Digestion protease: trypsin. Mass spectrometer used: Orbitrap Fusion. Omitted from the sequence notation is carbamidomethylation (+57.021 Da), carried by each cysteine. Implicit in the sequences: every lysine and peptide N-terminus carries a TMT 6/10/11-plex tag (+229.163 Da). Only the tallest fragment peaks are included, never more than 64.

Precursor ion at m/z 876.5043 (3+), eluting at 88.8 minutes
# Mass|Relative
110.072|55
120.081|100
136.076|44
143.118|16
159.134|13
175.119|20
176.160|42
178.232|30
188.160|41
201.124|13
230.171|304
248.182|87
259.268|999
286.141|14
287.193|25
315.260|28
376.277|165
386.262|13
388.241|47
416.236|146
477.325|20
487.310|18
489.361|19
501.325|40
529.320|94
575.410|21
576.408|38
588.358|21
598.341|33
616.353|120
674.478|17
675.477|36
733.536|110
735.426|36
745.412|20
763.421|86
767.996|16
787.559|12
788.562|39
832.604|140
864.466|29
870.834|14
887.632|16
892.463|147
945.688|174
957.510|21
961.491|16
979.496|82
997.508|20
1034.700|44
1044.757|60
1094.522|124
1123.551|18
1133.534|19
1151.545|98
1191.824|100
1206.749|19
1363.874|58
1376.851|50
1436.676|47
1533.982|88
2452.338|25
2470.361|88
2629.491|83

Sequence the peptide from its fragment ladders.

The precursor sits at m/z 876.5043 with charge 3+, so the neutral mass is 2626.491 Da.

y-ion series, C-terminus onward, starting at 19.018 (water plus a proton):
y1 376.277: +357.259 = K(+229.16)
y2 733.536: +357.259 = K(+229.16)
y3 832.604: +99.068 = V
y4 945.688: +113.084 = L/I
y5 1044.757: +99.069 = V
y6 1191.824: +147.067 = F
y8 1363.874: +172.050 = a gap (could be D + G, in either order)
y10 1533.982: +170.108 = a gap (could be A + V, or G + L/I, in either order)
Going from the last y ion to the whole peptide (MH+): 1093.52 = a gap, not read here

b series, read from the N-terminus, starting from a proton (1.007):
b1 287.193: +286.186 = G with the terminal +229.16
b2 416.236: +129.043 = E
b3 529.320: +113.084 = L/I
b4 616.353: +87.033 = S
b5 763.421: +147.068 = F
b6 892.463: +129.042 = E
b7 979.496: +87.033 = S
b8 1094.522: +115.026 = D
b9 1151.545: +57.023 = G
b? 1436.676: +285.131 = a gap (could be E + R, or V + W, in either order)

Across the two ladders, b 1151.545 to the complement of y 1363.874: 113.09 = L/I

Result: GELSFESDGL{172.050}FVLVKK, incomplete where a mass is shown. Each L may be isoleucine.

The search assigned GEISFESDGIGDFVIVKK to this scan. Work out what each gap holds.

- GD: calculated 172.048, observed 172.050
Whole peptide: calculated 2626.483 Da, measured 2626.491.

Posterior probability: 0.99
Peak annotations:
m/z 120.081: F immonium
m/z 201.124: internal IS
m/z 230.171: cleaved tag
m/z 286.141: internal DGI
m/z 287.193: b1
m/z 376.277: y1
m/z 388.241: a2
m/z 416.236: b2
m/z 501.325: a3
m/z 529.320: b3
m/z 588.358: a4
m/z 598.341: b4-H2O
m/z 616.353: b4
m/z 733.536: y2
m/z 735.426: a5
m/z 745.412: b5-H2O
m/z 763.421: b5
m/z 832.604: y3
m/z 864.466: a6
m/z 870.834: precursor-NH3^3
m/z 892.463: b6
m/z 945.688: y4
m/z 961.491: b7-H2O
m/z 979.496: b7
m/z 1044.757: y5
m/z 1094.522: b8
m/z 1123.551: a9
m/z 1133.534: b9-H2O
m/z 1151.545: b9
m/z 1191.824: y6
m/z 1363.874: y8
m/z 1436.676: b12
m/z 1533.982: y10